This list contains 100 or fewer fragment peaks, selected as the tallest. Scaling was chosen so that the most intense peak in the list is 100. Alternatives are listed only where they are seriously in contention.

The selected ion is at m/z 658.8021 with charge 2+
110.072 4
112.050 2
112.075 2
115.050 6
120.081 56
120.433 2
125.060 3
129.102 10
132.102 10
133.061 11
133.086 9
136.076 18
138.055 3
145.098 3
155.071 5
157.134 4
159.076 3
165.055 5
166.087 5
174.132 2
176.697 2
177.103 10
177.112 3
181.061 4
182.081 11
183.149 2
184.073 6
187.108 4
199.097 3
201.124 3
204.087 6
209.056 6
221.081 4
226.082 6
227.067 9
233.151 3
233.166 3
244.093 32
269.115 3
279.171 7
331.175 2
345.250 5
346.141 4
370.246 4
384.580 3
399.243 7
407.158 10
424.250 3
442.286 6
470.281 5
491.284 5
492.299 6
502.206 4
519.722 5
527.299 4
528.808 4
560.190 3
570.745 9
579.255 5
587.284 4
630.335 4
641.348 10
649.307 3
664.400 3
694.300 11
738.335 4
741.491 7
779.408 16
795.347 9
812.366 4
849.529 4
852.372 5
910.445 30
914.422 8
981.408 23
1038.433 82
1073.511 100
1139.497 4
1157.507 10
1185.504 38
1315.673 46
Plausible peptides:
- DQYMRTGEGFL 99%
Share of listed intensity explained: 59%
Bond coverage: 9 of 10
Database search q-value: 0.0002
Residues the ladder does not order: D1-Q2
Annotation: 120.081 imm F | 132.102 y1 | 136.076 imm Y | 159.076 int TG | 226.082 b2-H2O | 227.067 b2-NH3 | 244.093 b2 | 279.171 y2 | 407.158 b3 | 519.722 b9++ | 694.300 b5 | 779.408 y7 | 795.347 b6 | 852.372 b7 | 910.445 y8 | 981.408 b8 | 1038.433 b9 | 1073.511 y9 | 1157.507 a10 | 1185.504 b10

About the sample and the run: The origin of the sample is Homo sapiens. Sample conditions: material: primary tumor tissue (colon); clinical group: colorectal adenocarcinoma; extract: HLA class I peptides (W6/32 immunoprecipitation). The peptides went into the measurement without being digested by a protease. The spectra were recorded on Orbitrap Ascend.